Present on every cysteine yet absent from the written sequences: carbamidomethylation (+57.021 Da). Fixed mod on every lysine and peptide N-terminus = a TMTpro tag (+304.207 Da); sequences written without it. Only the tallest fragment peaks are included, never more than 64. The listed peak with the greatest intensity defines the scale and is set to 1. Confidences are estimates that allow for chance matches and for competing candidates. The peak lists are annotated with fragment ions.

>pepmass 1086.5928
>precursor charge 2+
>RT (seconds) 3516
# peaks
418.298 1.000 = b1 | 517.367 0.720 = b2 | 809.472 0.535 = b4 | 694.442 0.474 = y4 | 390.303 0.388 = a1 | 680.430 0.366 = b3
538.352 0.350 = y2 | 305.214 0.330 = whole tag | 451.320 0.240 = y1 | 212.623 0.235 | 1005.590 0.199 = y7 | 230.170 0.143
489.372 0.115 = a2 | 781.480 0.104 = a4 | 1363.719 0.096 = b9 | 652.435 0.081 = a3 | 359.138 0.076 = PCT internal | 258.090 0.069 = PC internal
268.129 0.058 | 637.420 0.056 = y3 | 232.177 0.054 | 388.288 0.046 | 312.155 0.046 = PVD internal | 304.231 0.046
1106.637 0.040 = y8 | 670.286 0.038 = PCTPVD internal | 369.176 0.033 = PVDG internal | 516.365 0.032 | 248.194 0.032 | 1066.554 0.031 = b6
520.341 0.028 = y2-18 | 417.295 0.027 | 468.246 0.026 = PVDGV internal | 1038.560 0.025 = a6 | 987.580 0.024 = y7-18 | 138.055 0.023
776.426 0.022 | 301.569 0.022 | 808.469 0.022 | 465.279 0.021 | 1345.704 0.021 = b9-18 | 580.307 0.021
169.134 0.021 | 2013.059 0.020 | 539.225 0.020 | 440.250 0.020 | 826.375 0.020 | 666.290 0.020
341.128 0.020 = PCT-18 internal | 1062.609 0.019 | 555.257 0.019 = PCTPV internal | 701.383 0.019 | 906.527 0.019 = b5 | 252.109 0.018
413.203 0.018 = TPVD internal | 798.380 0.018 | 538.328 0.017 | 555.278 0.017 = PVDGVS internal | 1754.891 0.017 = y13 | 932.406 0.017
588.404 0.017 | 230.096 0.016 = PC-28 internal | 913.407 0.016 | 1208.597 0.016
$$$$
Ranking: {"LVYEPCTPVDGVSK": "99%"}
Calculated monoisotopic mass: 2171.1793 Da
Mass error: -3.8 ppm
Source protein: Sidekick cell adhesion molecule 2 (Sdk2, A0A0G2K999)
Neutral mass: 2171.171 Da
Order not shown by the fragments: P8-V9

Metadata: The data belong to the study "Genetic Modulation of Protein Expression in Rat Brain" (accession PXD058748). The sample analysed here came from Rattus norvegicus. Conditions of this sample: material: whole brain. Proteins were digested with trypsin. Acquired on Orbitrap Fusion with HCD.